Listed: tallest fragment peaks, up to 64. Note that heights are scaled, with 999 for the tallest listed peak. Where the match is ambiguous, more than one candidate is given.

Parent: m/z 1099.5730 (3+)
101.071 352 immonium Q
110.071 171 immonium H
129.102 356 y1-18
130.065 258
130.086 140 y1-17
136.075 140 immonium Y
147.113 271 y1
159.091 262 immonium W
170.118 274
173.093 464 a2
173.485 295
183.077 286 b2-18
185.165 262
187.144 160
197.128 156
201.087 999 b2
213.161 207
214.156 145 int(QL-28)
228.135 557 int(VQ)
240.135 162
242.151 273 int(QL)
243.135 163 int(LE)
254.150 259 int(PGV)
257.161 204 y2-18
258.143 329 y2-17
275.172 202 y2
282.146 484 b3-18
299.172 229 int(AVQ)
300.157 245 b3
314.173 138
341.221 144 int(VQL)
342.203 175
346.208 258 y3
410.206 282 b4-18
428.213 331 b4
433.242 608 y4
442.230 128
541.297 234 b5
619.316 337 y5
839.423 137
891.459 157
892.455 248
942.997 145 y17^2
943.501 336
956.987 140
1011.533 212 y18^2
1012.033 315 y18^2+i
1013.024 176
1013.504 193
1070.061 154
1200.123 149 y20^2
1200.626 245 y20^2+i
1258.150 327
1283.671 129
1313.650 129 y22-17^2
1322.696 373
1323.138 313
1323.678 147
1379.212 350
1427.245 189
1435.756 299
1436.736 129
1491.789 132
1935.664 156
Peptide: EAVQLLEDYK[+86.0368]HGTLRPGVTNEQLWSAQK (prob. 40%)
Precursor neutral mass: 3295.697 Da

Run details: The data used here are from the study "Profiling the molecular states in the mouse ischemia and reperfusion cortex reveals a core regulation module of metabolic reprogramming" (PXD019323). Material from Mus musculus was analysed. Enzyme used for proteolysis: trypsin. Which instrument and fragmentation? Q Exactive Plus and HCD.